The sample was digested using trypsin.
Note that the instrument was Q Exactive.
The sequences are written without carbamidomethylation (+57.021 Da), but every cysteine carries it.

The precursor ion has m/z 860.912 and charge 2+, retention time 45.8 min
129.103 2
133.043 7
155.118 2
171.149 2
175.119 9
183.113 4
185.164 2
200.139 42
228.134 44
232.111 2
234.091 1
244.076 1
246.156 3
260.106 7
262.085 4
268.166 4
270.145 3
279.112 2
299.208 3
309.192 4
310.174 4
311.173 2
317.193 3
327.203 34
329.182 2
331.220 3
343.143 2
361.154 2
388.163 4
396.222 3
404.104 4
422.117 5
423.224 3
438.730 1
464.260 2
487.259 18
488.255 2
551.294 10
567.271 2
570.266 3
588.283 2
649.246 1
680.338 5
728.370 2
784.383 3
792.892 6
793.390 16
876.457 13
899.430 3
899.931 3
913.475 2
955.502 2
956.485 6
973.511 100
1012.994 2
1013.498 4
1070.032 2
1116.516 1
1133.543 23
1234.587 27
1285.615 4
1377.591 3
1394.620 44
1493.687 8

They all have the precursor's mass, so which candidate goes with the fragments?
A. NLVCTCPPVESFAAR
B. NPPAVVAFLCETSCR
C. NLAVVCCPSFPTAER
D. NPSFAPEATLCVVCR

Which one? A, NLVCTCPPVESFAAR. The b and y ions that match come to 18 for A, 1 for B, 3 for C and 1 for D.

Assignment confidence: confident, 99%
Assigned peaks: y(1) (175.119); y(2) (246.156); y(3) (317.193); y(4) (464.260); y(5) (551.294); y(6) (680.338); y(8) (876.457); y(8)(2+) (438.730); y(9) (973.511); y(9)(2+) (487.259); y(10) (1133.543); y(10)(2+) (567.271); y(11) (1234.587); y(12) (1394.620); y(13) (1493.687); b(2) (228.134); b(3) (327.203); b(5) (588.283); y(9)-18 (955.502); y(9)-17 (956.485); y(10)-17 (1116.516); y(12)-17 (1377.591); b(3)-18 (309.192); b(3)-17 (310.174); b(5)-18 (570.266); a(2) (200.139); a(3) (299.208); int. VC-28 (232.111); int. CT-28 (234.091); int. CT-18 (244.076); int. VC (260.106); int. CT (262.085); int. VCT-18 (343.143); int. VCT (361.154); int. CTC-18 (404.104); int. CTC (422.117); int. PPVE (423.224); imm(C(cam)) (133.043)